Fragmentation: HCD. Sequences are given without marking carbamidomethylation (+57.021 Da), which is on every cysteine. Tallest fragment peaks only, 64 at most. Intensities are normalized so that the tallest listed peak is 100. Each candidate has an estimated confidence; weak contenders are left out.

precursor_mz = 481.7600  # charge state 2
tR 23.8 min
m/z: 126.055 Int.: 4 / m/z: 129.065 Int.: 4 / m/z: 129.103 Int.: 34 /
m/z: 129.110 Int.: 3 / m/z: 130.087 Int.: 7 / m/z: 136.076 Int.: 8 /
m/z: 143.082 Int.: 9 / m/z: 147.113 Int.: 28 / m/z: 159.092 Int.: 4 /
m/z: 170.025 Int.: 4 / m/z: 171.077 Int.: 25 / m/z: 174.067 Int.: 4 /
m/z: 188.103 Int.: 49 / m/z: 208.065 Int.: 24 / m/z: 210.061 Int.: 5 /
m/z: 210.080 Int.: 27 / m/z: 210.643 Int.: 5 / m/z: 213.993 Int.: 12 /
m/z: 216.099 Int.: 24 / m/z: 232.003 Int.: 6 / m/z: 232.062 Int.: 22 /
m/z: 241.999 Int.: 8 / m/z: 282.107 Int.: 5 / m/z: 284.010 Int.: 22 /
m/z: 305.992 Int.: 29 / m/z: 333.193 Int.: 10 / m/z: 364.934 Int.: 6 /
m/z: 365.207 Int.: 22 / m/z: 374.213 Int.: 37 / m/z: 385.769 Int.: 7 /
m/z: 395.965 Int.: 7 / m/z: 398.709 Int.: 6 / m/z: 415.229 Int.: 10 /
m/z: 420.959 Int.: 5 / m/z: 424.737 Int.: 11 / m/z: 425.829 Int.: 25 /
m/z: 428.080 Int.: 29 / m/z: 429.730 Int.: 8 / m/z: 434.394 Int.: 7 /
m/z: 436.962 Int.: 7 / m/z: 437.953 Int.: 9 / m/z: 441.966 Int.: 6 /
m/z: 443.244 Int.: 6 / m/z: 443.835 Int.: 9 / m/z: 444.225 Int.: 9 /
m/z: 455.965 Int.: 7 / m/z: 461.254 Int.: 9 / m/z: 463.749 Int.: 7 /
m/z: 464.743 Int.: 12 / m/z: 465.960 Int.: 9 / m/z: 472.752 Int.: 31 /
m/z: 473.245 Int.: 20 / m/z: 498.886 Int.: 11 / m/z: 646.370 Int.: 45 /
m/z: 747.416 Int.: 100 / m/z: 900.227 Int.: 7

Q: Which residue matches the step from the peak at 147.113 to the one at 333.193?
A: With a residue mass of 186.079, tryptophan (W) matches the gap of 186.080.

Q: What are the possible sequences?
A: NTTGKQWK
Probability: 99%
Close rivals: -

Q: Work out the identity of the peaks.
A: y1-H2O 129.103; y1-NH3 130.087; y1 147.113; immonium W 159.092; a2 188.103; b2 216.099; y2 333.193; y6-H2O++ 365.207; y6++ 374.213; internal-TGKQ 415.229; y7++ 424.737; y3-H2O 443.244; y3-NH3 444.225; y3 461.254; parent-H2O++ 472.752; parent-NH3++ 473.245; y5 646.370; y6 747.416

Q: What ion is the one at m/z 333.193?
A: m/z 333.193 is y2: the last 2 residues (WK), charge 1+.

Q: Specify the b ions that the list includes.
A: b2.

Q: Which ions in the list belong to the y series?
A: y1, y2, y3, y5, y6 and y7.